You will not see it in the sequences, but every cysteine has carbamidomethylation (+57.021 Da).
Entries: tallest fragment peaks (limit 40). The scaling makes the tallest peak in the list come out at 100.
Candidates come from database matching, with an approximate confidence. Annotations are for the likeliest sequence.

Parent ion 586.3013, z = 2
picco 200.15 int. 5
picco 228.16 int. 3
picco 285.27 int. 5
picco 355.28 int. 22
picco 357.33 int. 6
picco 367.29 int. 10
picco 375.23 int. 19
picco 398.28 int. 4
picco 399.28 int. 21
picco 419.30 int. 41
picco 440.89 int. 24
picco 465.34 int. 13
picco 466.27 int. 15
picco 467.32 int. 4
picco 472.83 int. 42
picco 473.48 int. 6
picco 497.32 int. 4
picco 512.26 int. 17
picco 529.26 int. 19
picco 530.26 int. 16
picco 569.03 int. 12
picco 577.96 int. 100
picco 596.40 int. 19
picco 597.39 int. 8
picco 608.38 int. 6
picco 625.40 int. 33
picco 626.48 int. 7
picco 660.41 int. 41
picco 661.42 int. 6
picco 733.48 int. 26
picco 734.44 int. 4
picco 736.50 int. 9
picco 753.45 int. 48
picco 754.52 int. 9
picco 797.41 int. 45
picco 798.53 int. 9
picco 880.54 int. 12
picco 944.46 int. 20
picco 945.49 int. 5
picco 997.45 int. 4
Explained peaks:
- y3 +PM(ox)R, 419.30
- y5 +LQ, 660.41
- y6 +H, 797.41
- y6^2, 399.28
- y7 +F, 944.46
- y7^2, 472.83
- b2 +NI, 228.16
- b3 +F, 375.23
- b4 +H, 512.26
- b5 +L, 625.40
- b6 +Q, 753.45
- b8 +PM(ox), 997.45
- b3-H2O, 357.33
- b5-NH3, 608.38
- b6-NH3, 736.50
- a2, 200.15
- y8^2 or y4-H2O, 529.26
- b5 M+1, 626.48
- y5 M+1, 661.42
- b6 M+1, 754.52
- y6 M+1, 798.53
- y7 M+1, 945.49
Peptide: NIFHLQPM(ox)R
Est. probability: 40%
Alternatives: NLFHLQPM(ox)R, 40%; NIFHLQP(ox)MR, 10%
Observed mass: 1170.588 Da

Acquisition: The sample was prepared from Arabidopsis thaliana. Experimental condition: material: recombinant phototropin2 protein. The protease here was trypsin. Measured on LTQ Orbitrap. MS2 resolution: low (0.5 m/z tolerance).